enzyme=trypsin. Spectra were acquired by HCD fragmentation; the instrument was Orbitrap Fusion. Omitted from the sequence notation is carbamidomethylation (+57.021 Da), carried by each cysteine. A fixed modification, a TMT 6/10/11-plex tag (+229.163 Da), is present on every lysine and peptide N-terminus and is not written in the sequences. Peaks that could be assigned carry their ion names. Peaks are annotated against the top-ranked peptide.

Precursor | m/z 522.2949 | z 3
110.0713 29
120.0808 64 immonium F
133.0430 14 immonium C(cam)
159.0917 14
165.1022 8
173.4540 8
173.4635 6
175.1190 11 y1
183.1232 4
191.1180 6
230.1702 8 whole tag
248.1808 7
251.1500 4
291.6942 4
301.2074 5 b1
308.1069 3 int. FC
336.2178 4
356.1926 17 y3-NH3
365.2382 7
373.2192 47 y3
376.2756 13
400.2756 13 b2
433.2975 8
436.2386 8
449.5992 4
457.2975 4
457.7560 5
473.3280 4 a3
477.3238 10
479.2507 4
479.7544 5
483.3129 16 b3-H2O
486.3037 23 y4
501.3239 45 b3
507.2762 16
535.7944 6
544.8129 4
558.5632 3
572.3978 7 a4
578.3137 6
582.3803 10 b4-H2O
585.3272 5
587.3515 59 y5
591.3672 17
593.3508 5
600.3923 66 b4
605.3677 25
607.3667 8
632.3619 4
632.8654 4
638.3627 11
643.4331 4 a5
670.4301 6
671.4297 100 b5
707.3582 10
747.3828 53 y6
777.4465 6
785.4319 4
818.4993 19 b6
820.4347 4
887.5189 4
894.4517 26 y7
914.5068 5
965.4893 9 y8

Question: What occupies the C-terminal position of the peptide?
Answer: That is arginine (R).

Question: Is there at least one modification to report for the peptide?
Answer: Modifications to report: none.

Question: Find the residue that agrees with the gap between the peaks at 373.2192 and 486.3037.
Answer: The difference is 113.0845, which corresponds to leucine or isoleucine (L/I), residue mass 113.0841.

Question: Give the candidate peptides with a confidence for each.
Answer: AVTVAFCTLPTR, 0.99

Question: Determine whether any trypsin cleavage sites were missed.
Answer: No.

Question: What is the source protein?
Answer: Ceramide-1-phosphate transfer protein (CPTP, Q5TA50), residues 157 to 168.

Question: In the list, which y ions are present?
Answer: y1, y3, y4, y5, y6, y7 and y8.